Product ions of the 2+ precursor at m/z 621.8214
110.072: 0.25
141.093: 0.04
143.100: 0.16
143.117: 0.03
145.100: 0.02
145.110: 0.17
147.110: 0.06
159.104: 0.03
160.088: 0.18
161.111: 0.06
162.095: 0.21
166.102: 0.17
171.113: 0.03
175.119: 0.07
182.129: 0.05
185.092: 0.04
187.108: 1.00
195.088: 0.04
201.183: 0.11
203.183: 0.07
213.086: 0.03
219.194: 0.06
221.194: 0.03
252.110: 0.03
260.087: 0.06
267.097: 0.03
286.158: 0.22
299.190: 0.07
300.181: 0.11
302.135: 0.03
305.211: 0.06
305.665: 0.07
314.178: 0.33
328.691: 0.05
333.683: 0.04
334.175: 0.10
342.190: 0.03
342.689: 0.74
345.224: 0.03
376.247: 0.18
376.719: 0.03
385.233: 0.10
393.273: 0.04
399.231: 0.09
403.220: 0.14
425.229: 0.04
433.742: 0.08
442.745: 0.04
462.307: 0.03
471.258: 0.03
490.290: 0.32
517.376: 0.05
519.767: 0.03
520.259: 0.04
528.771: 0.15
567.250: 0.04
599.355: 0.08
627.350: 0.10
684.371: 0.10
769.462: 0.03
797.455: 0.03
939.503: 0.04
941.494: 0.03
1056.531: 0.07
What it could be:
#1 (+304.21)-ANHGLSGDPA: near certain, 99%
Modified residues: an iTRAQ 8-plex tag on the N-terminus
Formula: C45[13C]7H83N16[15N]O18
Calculated monoisotopic mass: 1241.6307 Da
Bonds covered: 8 of 9
Organism: Microcystis aeruginosa
Cleavage: one end was not made by the enzyme
Order not shown by the fragments: P9-A10
Fragment matches:
110.072,Imm-H
187.108,y2
260.087,int(SGD)
302.135,y3
305.211,whole tag
376.247,b1
399.231,b5 2+
433.742,b6-H2O 2+
442.745,b6 2+
471.258,b7 2+
490.290,b2
519.767,b8-H2O 2+
520.259,b8-NH3 2+
528.771,b8 2+
599.355,a3
627.350,b3
684.371,b4
769.462,a5
797.455,b5
941.494,b7
1056.531,b8

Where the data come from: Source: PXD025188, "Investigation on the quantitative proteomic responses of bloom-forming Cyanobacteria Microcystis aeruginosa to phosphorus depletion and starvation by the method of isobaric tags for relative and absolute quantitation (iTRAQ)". Material from Microcystis aeruginosa was analysed. Sample details: strain: FACHB-905; material: cells; medium: BG-11 with varied phosphorus; time: 7 days; mixed conditions: phosphorus 5.4 mg/L (2 replicates), 0.054 mg/L (3 replicates), 0 mg/L (3 replicates); fraction: SCX fraction 6. Enzymatic digestion was performed using trypsin. Data were collected with HCD fragmentation on Q Exactive HF.